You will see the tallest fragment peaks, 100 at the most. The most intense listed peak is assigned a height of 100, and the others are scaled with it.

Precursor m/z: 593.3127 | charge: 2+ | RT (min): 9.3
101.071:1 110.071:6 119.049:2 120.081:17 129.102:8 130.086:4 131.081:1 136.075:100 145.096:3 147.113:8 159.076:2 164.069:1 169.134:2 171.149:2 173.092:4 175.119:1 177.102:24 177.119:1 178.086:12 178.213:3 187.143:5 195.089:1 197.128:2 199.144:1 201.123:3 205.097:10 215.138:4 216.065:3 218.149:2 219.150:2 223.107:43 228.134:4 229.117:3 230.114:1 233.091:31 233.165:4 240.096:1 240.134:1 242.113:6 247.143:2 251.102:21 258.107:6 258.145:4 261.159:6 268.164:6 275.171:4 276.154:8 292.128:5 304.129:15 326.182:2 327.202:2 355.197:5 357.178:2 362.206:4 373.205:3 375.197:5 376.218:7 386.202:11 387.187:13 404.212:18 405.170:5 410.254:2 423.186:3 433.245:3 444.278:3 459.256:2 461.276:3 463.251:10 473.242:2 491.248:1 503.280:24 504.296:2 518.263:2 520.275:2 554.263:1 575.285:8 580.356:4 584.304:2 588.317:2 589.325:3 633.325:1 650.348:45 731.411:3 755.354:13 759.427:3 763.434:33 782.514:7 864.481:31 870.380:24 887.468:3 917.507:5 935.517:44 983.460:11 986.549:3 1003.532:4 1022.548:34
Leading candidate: YSATLFVQEK 0.99
Modified residues: none; Molecular formula: C55H84N12O17; Calculated monoisotopic mass: 1184.6077 Da; Precursor mass error: +2.6 ppm; Matched intensity: 71%; Residues the ladder does not order: none
Ion assignments: imm Q at 101.071, imm F at 120.081, y1-H2O at 129.102, y1-NH3 at 130.086, internal-SA-CO at 131.081, imm Y at 136.075, internal-AT-CO at 145.096, y1 at 147.113, internal-SA at 159.076, internal-AT at 173.092, internal-TL-CO at 187.143, internal-TL-H2O at 197.128, internal-TL at 215.138, internal-FV-CO at 219.150, a2 at 223.107, internal-VQ at 228.134, internal-QE-CO at 230.114, b2-H2O at 233.091, internal-LF-CO at 233.165, internal-QE-H2O at 240.096, internal-FV at 247.143, b2 at 251.102, internal-QE at 258.107, y2-H2O at 258.145, internal-LF at 261.159, y2 at 276.154, b3-H2O at 304.129, internal-VQE at 357.178, internal-TLF at 362.206, internal-SATL at 373.205, y3-H2O at 386.202, y3-NH3 at 387.187, y3 at 404.212, b4 at 423.186, internal-ATLF at 433.245, y8-H2O++ at 459.256, internal-TLFV at 461.276, y4 at 503.280, b5-H2O at 518.263, precursor-H2O++ at 584.304, y5-NH3 at 633.325, y5 at 650.348, y6 at 763.434, y7 at 864.481, y8-H2O at 917.507, y8 at 935.517, y9 at 1022.548

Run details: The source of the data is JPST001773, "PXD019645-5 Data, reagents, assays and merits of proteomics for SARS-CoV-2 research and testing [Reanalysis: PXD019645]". Proteolysis: trypsin. Measurements were performed with Orbitrap Fusion Lumos as the instrument.